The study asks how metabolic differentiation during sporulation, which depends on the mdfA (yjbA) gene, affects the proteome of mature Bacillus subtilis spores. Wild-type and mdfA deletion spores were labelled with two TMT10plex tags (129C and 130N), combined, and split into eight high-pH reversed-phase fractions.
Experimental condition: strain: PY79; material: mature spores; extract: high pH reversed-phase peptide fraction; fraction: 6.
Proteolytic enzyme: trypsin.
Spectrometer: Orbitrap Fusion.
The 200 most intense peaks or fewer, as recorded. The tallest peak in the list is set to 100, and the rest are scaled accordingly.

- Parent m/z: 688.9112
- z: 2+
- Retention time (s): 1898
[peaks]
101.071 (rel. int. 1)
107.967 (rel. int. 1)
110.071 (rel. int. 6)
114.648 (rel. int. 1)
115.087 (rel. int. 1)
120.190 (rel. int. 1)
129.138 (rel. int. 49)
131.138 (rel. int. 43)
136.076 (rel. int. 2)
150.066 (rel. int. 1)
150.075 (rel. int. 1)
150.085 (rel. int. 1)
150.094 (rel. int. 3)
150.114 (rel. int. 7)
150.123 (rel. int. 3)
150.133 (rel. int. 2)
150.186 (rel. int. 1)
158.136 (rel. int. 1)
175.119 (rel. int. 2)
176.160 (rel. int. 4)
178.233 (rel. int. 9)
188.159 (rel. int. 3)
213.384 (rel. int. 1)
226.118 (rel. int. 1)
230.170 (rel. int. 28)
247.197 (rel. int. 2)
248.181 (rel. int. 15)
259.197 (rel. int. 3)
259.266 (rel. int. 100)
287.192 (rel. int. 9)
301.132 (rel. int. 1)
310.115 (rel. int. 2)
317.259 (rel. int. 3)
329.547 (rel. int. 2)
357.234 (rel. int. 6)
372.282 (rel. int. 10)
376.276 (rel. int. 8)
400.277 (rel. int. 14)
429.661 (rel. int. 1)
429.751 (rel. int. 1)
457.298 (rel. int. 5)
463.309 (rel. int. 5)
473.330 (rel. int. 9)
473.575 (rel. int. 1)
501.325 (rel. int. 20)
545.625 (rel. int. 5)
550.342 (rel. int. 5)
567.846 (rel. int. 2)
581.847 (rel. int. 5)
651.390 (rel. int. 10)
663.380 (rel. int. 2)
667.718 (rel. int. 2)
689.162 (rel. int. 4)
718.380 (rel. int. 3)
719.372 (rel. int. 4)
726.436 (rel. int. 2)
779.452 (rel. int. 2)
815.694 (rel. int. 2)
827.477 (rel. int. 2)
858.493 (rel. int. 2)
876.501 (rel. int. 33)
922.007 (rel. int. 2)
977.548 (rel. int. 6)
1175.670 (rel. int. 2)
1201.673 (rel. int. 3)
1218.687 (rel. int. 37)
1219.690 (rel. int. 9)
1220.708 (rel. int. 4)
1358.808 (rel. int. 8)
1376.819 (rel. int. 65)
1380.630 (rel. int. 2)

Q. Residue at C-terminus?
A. Lysine, K.

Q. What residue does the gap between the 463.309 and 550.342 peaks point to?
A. The gap amounts to 87.033; the matching residue is serine (S) at residue mass 87.032.

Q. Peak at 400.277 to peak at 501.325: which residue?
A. Gap of 101.048 observed, consistent with residue mass 101.048 for threonine (T).

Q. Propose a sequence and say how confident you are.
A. (tmt)-GLTPQTSSK(tmt) (very strong, 99%)

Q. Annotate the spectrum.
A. y1 +K(tmt) = 376.276, y2 +S = 463.309, y3 +S = 550.342, y4 +T = 651.390, y5 +Q = 779.452, y6 +P = 876.501, y7 +T = 977.548, b1 +(tmt)-G = 287.192, b2 +L = 400.277, b3 +T = 501.325, b5 +PQ = 726.436, b6 +T = 827.477, y6-18 = 858.493, y6-18(2+) = 429.751, a1 = 259.197, a2 = 372.282, a3 = 473.330, prec = 1376.819, imm. Q = 101.071, tag ion = 230.170, reporter = 129.138, reporter = 131.138

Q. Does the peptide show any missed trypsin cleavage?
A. Zero.

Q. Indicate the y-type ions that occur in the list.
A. y1, y2, y3, y4, y5, y6 and y7.